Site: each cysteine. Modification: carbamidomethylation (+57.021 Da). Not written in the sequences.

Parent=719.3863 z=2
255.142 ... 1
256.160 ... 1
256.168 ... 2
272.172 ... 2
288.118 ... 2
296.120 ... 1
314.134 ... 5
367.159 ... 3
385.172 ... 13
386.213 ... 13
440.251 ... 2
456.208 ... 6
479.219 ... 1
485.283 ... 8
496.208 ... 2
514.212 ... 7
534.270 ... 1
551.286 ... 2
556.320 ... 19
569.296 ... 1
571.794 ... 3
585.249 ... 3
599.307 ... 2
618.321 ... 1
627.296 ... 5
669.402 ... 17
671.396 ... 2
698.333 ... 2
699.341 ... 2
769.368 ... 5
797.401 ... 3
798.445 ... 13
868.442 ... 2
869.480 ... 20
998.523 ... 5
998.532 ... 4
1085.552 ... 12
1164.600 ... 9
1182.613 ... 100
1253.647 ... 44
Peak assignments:
mz,ion
272.17,y2 +PR
386.21,y3 +N
485.28,y4 +V
556.32,y5 +A
669.40,y6 +L
798.45,y7 +E
869.48,y8 +A
998.52,y9 +E
1085.55,y10 +S
1182.61,y11 +P
1253.65,y12 +A
256.17,b3 +AIA
440.25,b5 +PS
569.30,b6 +E
769.37,b8 +AE
255.14,y2-NH3
534.27,y10-H2O^2
1164.60,y11-H2O
618.32,y12-H2O^2
551.29,b6-H2O
288.12,internal-SEA
314.13,internal-PSE
385.17,internal-APSE
514.21,internal-PSEAE
627.30,internal-PSEAEL
Possible sequences:
* AIAPSEAELAVNPR: 0.99
Modifications: none
Monoisotopic mass: 1436.7623 Da
Precursor error: -3.0 ppm
Backbone bonds with an ion: 11 of 13
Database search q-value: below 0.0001
Protein match: Ribosomal RNA small subunit methyltransferase H (rsmH, B8H0A2)
Residues: 277-290
Species: Caulobacter vibrioides
Residues whose order the peaks leave open: A1-I2, P13-R14

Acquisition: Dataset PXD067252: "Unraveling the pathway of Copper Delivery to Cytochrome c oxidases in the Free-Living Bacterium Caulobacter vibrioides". The analysed material came from Caulobacter vibrioides NA1000. Sample conditions: strain: NA1000; material: whole cells. Enzyme: trypsin. MS used: timsTOF Pro.